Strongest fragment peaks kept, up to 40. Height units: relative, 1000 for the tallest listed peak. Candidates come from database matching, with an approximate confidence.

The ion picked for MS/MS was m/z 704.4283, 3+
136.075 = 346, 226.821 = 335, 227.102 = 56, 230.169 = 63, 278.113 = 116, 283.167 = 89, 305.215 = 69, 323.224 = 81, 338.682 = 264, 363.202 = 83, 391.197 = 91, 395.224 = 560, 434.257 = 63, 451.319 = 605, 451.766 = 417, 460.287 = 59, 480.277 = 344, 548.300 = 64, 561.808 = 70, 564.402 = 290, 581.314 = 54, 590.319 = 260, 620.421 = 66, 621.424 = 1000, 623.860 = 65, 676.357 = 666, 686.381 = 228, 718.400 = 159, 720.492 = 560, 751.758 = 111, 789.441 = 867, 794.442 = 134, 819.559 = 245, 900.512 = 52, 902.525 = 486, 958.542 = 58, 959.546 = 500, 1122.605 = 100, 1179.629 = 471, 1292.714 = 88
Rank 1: [TMTpro]-ENQLIGYGIVVGLK[TMTpro] [0.60]; else [TMTpro]-ENQLLGYGIVVGLK[TMTpro] [0.35]
Ion assignments under the best match: 136.075 Y immonium, 278.113 int(GYG), 305.215 intact tag, 391.197 int(IGYG), 434.257 b1, 451.319 y1, 548.300 b2, 564.402 y2, 621.424 y3, 676.357 b3, 720.492 y4, 789.441 b4, 819.559 y5, 902.525 b5, 959.546 b6, 1122.605 b7, 1179.629 b8, 1292.714 b9

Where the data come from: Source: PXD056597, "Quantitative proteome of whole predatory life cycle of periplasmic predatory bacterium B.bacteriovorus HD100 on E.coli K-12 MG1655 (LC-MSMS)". Sample organism: Bdellovibrio bacteriovorus HD100. Conditions of this sample: strain: HD100 and K-12 MG1655; material: cell pellet; genotype: wild type; medium: Ca/HEPES buffer. Protease for the digest: trypsin. Instrument | Orbitrap Fusion Lumos.